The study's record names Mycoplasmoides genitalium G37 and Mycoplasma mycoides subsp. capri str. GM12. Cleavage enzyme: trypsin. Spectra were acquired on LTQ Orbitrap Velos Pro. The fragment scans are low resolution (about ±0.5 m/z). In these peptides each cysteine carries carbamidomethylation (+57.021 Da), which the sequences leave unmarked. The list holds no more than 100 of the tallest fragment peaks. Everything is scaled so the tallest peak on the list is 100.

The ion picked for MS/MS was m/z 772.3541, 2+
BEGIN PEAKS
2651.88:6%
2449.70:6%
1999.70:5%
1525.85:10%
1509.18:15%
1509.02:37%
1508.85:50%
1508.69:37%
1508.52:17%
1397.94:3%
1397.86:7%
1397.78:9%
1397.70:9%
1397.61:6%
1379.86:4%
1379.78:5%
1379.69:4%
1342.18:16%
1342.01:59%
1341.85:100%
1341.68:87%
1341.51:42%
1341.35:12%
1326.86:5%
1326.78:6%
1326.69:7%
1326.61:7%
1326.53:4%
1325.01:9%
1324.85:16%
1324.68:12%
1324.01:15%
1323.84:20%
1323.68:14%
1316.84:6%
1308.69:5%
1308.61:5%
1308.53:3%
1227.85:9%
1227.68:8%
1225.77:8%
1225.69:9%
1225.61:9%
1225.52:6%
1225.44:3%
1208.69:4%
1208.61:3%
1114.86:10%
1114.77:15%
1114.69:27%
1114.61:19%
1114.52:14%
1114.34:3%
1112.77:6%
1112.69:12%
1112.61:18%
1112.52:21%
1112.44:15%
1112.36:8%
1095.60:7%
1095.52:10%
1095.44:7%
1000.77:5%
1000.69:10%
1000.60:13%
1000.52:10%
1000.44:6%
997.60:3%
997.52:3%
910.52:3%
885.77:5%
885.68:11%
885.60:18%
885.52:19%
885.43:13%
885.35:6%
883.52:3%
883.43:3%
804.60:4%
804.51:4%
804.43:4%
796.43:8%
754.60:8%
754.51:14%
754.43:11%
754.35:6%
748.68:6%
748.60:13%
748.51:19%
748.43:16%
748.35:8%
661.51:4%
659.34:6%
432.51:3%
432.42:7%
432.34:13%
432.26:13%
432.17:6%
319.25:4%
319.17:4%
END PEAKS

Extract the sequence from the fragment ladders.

The 2+ precursor at m/z 772.3541 corresponds to a neutral mass of 1542.694 Da.

y-ion series, C-terminus onward, starting at 19.018 (water plus a proton):
y(n) 319.25: +300.23 = a gap that may be H + Y, or N + W (this step gives no order)
y(n) 432.34: +113.09 = L/I
y(n) 661.51: +229.17 = a gap that may be D + N, or K/Q + T (this step gives no order)
y(n) 748.51: +87.00 = S
y(n) 885.52: +137.01 = H
y(n) 1000.60: +115.08 = D
y(n) 1114.69: +114.09 = N
y(n) 1227.85: +113.16 = L/I
y(n) 1341.85: +114.00 = N
Final y -> MH+: 201.85 = a gap that may be A + M, or D + S, or T + T (this step gives no order)

b ions in order from the N-terminus, measured from a proton (1.007):
b(n) 659.34: +658.33 = an unresolved gap
b(n) 796.43: +137.09 = H
b(n) 883.43: +87.00 = S
b(n) 997.52: +114.09 = N
b(n) 1112.52: +115.00 = D
b(n) 1225.69: +113.17 = L/I
b(n) 1326.69: +101.00 = T
b(n) 1397.78: +71.09 = A
How far from the last b ion to MH+ minus water? 127.91 = K/Q

Combined: <gap 201.85>NLNDHSNDLTA(K/Q). These steps give only the mass of each gap. L is written for L/I.

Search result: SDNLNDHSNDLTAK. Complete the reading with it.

SD weighs 202.059, for the gap of 201.85.
The whole peptide comes to 1542.691 Da, against 1542.694 measured.

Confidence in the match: high, 99%
Annotation: y3 (319.25); y4 (432.34); b6 (659.34); y6 (661.51); y7 (748.51); b7 (796.43); b8 (883.43); y8 (885.52); b9 (997.52); y9 (1000.60); b10-NH3 (1095.52); b10 (1112.52); y10 (1114.69); b11-NH3 (1208.69); b11 (1225.69); y11 (1227.85); b12-H2O (1308.61); y12-H2O (1323.84); b12 (1326.69); y12 (1341.85); b13-H2O (1379.78); b13 (1397.78)